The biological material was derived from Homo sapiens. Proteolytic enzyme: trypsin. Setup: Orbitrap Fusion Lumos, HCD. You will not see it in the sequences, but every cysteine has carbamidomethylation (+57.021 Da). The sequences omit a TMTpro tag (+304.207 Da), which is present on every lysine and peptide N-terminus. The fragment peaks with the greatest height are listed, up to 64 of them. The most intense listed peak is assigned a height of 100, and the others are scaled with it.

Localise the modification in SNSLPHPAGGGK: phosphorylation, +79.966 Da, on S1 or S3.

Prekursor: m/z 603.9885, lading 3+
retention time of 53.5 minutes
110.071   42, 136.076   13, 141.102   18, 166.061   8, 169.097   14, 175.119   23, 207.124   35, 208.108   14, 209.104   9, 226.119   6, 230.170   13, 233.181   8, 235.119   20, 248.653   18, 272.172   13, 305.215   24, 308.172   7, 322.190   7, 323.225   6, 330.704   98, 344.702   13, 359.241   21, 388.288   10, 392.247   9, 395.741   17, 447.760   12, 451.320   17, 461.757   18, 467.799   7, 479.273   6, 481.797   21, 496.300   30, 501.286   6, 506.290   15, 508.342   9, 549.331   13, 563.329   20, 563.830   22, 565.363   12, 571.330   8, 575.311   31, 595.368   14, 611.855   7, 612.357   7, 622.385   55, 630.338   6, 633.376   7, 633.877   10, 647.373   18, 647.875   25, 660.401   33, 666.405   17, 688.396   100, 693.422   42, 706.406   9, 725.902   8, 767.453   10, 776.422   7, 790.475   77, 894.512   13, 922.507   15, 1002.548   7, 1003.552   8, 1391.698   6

Take b1+ at 392.247 and b2+ at 506.290: this evidence fits S3 and not S1. Modification site S3, peptide SNS[Phospho]LPHPAGGGK.

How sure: 0.99
Assignments:
110.071 imm H
226.119 int(PAG)
305.215 intact tag
392.247 b1+
395.741 y6++
451.320 y1+
461.757 b6-H3PO4++
506.290 b2+
508.342 y2+
565.363 y3+
571.330 p-H3PO4+++
575.311 b3-H3PO4+
622.385 y4+
688.396 b4-H3PO4+
693.422 y5+
790.475 y6+
922.507 b6-H3PO4+